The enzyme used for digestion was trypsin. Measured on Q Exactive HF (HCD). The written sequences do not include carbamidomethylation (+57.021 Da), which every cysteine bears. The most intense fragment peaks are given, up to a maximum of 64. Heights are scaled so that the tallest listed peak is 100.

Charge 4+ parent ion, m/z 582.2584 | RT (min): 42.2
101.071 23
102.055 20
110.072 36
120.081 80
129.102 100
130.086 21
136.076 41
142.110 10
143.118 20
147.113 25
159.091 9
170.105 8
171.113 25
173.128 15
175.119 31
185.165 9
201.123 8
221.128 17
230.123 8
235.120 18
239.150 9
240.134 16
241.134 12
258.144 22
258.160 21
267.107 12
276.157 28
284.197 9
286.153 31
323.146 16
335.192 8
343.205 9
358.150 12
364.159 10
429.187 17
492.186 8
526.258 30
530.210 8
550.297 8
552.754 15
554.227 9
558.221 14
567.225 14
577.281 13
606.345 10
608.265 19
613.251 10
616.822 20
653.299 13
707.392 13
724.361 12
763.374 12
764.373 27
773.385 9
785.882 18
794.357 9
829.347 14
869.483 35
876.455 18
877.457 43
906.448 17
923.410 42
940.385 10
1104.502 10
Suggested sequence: QEKEDSETFQGEGHFSVDEK
Confidence: probable
Runners-up: -
Calculated mass: 2325.0033 Da
Share of listed intensity explained: 36%
Bonds covered: 5 of 19
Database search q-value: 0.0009
Neutral mass: 2325.004 Da
Explained peaks: 147.113 = y1, 276.157 = y2, 577.281 = y5, 724.361 = y6, 1104.502 = y10, 552.754 = y10²⁺, 129.102 = y1-H2O, 130.086 = y1-NH3, 258.144 = y2-H2O, 608.265 = y11-NH3²⁺, 613.251 = b5-NH3, 101.071 = a1, 429.187 = GHFS internal, 102.055 = immonium E, 110.072 = immonium H, 120.081 = immonium F